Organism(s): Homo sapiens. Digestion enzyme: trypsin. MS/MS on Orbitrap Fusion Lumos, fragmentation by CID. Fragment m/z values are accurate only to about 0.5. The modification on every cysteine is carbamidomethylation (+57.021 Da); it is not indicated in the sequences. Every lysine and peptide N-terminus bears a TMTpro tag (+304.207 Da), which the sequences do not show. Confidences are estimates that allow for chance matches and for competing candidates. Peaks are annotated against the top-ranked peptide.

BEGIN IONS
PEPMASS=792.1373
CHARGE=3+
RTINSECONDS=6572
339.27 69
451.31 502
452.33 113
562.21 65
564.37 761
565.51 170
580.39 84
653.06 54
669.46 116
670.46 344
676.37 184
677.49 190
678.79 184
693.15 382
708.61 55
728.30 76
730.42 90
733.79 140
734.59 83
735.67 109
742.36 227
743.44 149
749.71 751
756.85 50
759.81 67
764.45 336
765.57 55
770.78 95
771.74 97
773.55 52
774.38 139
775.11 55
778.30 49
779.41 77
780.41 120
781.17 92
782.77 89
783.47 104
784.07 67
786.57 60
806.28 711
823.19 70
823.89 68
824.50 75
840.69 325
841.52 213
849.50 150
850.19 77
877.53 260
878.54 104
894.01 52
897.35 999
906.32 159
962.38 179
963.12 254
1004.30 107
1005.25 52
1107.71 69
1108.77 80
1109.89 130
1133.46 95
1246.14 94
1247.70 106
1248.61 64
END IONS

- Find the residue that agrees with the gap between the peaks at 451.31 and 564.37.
  Here the gap is 113.06, a match for leucine or isoleucine (L/I) with its residue mass of 113.08.

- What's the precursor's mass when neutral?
  In daltons, 2373.390, from (m/z − 1.00728) × 3.

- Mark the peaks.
  y1 +K = 451.31, y2 +I = 564.37, y3 +I = 677.49, y3++ = 339.27, y4 +S = 764.45, y5 +L = 877.53, y9++ = 678.79, y12++ +FPV = 850.19, b3 +NEQ = 676.37, b8 = 1247.70, b9++ +H = 693.15, b10++ +L = 749.71, b12++ +LS = 849.50, b13++ +I = 906.32, b14++ +I = 962.38, y9-H2O++ = 669.46, b11++ or b4-NH3 = 806.28, y1 isotope = 452.33, y2 isotope = 565.51, y4 isotope = 765.57, y5 isotope = 878.54, b8 isotope = 1248.61

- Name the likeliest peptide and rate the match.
  NEQFPVLDHLLSIIK
Probability correct: 99%

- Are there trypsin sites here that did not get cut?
  The peptide contains none.

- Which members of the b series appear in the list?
  b3, b8, b9, b10, b12, b13 and b14.

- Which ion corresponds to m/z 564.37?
  m/z 564.37 is labelled y2, which refers to the last 2 residues (IK), charge 1+.